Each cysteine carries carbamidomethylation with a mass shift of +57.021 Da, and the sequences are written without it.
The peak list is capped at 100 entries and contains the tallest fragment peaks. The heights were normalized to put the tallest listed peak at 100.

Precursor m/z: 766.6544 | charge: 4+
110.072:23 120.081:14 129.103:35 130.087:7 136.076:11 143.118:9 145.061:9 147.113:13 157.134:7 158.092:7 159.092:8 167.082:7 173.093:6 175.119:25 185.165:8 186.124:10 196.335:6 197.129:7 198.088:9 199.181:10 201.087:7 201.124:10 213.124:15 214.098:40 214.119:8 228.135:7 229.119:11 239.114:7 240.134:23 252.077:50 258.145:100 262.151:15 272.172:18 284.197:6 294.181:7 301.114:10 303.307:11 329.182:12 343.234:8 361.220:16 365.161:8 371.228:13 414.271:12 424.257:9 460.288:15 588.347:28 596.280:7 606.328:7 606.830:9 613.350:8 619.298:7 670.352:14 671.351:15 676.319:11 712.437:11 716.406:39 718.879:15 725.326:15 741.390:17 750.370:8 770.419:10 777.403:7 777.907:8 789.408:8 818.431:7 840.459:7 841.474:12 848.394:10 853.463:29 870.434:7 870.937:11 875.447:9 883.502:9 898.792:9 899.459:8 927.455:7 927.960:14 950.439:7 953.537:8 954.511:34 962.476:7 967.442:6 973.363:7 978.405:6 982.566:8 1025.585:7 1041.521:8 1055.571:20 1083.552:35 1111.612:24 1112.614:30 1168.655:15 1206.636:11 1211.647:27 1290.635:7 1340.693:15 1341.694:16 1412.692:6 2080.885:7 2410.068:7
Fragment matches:
175.12	y1 +R
262.15	y2 +S
361.22	y3 +V
460.29	y4 +V
588.35	y5 +Q
716.41	y6 +Q
853.46	y7 +H
954.51	y8 +T
1083.55	y9 +E
1211.65	y10 +K
606.33	y10^2
1340.69	y11 +E
777.40	y13^2 +NV
870.43	y15^2 +GE
927.46	y16^2 +N
1041.52	y18^2 +EV
145.06	b2 +SG
258.15	b3 +L
371.23	b4 +L
770.42	b8
883.50	b9 +L
982.57	b10 +V
1111.61	b11 +E
158.09	y1-NH3
240.13	b3-H2O
424.26	b5-H2O
343.23	a4
284.20	GLL internal
301.11	NGE internal
110.07	imm. H
606.83	y10^2 M+1
777.91	y13^2 M+1
870.94	y15^2 M+1
927.96	y16^2 M+1
1112.61	b11 M+1
1341.69	y11 M+1
Potential peptides:
  SGLLAGDRLVEVNGENVEKETHQQVVSR [99%]
Calculated monoisotopic mass: 3062.5745 Da
Mass error: +4.6 ppm
Share of listed intensity explained: 48%
Bonds covered: 21 of 27
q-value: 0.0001
Residues the ladder does not order: S1-G2, A5-R8, G14-E15, N16-V17

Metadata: In terms of species, the sample is from Mus musculus. Cleavage enzyme: trypsin. Spectra from Q Exactive HF, fragmentation method HCD.